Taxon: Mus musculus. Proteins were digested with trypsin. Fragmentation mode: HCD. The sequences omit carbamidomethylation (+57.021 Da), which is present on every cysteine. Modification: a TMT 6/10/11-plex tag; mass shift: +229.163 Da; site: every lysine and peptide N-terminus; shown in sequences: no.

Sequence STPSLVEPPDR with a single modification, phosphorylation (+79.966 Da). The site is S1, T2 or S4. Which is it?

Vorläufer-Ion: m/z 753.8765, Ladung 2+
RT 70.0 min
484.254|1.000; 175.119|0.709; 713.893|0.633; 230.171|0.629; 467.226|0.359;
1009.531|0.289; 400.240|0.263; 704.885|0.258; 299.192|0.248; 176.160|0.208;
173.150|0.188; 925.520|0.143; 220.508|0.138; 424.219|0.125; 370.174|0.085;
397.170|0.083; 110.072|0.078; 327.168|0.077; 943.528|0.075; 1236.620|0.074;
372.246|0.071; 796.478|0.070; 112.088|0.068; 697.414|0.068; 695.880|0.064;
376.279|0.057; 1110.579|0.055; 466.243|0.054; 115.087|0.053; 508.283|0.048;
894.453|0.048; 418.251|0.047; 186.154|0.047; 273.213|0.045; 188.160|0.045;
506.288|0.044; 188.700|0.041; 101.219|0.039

Localization to S1 is in line with b1 at 397.170 and y10 at 1110.579; localization to T2 is not. A modification at S1 accounts for b1 at 397.170, y9 at 1009.531 and y10 at 1110.579, whereas one at S4 does not. The modification is placed on S1, which gives S(ph)TPSLVEPPDR.

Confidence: confident, 99%
Peak assignments: 175.119 [y1], 484.254 [y4], 1009.531 [y9], 1110.579 [y10], 397.170 [b1], 894.453 [b6], 370.174 [y3-NH3], 466.243 [y4-H2O], 467.226 [y4-NH3], 400.240 [b2-H3PO4], 697.414 [b5-H3PO4], 796.478 [b6-H3PO4], 925.520 [b7-H3PO4], 704.885 [parent-H3PO4^2+], 112.088 [R-NH3 immonium], 230.171 [intact tag]